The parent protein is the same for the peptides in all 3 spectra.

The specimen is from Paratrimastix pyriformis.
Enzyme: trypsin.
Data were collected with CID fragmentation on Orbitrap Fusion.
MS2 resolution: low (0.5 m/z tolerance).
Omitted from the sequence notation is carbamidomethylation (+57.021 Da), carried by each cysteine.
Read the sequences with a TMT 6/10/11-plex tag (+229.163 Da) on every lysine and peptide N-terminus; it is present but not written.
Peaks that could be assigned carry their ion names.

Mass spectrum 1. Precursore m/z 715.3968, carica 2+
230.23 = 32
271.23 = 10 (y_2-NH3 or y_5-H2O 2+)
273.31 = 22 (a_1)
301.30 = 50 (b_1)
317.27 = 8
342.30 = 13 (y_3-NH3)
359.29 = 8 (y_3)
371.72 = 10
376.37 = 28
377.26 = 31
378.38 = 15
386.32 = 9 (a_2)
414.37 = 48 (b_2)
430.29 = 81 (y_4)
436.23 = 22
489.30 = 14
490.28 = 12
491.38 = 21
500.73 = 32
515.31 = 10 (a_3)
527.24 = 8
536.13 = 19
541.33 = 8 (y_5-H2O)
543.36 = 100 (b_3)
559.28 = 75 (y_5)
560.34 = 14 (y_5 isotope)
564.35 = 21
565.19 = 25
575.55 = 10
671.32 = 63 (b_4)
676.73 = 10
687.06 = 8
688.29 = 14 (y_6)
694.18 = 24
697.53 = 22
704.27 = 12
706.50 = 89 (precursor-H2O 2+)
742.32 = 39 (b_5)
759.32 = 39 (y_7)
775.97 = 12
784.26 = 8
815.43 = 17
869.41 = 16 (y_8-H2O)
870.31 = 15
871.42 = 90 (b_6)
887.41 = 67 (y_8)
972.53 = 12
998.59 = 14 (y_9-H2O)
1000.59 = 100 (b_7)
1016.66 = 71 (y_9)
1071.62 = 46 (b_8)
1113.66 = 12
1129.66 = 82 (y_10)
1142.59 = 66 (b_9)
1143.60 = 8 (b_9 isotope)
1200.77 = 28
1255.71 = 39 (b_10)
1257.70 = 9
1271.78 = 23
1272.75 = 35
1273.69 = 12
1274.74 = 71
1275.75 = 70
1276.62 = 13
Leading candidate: ALEQAEEAALR (secure, 99%)

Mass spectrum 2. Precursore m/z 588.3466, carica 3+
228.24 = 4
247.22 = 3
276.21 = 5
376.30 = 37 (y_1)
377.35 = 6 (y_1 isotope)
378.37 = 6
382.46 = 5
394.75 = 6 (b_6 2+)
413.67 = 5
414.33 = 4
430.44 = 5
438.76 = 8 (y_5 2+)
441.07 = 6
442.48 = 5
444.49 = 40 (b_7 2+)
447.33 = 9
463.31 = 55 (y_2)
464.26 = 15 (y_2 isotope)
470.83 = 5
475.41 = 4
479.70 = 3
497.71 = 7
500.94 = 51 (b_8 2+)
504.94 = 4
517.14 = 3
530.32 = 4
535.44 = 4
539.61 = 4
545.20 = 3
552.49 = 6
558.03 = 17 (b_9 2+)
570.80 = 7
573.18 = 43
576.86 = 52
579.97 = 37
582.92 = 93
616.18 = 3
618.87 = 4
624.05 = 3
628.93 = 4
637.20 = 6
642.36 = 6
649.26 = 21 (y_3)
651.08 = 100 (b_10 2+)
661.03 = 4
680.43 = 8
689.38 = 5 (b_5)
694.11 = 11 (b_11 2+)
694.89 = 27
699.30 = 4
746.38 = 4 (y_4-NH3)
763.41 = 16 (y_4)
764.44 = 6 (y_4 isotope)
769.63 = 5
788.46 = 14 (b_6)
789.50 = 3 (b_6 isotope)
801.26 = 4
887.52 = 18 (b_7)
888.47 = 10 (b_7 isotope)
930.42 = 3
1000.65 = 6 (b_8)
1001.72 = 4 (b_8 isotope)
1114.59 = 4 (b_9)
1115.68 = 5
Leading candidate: GPTGFVVINWSK (secure, 99%)

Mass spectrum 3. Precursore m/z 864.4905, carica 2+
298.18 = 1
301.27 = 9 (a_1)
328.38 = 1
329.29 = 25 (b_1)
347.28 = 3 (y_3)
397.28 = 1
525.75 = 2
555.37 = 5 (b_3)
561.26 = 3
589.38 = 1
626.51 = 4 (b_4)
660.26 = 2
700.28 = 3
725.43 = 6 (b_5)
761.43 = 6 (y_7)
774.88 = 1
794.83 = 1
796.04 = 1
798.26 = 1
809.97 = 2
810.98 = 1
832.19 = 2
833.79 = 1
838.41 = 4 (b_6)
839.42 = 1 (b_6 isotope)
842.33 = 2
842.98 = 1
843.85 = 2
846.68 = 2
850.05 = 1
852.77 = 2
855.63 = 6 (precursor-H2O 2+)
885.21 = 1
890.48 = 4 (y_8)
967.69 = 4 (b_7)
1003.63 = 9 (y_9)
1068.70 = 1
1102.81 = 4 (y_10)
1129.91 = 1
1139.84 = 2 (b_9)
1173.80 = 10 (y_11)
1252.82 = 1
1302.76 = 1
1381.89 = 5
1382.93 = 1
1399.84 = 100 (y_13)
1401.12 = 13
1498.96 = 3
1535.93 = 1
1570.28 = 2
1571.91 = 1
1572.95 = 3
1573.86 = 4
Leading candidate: VPEAVLETALETAR (secure, 99%)

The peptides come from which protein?
FHA domain-containing protein (PAPYR_3376, A0ABQ8UMF7).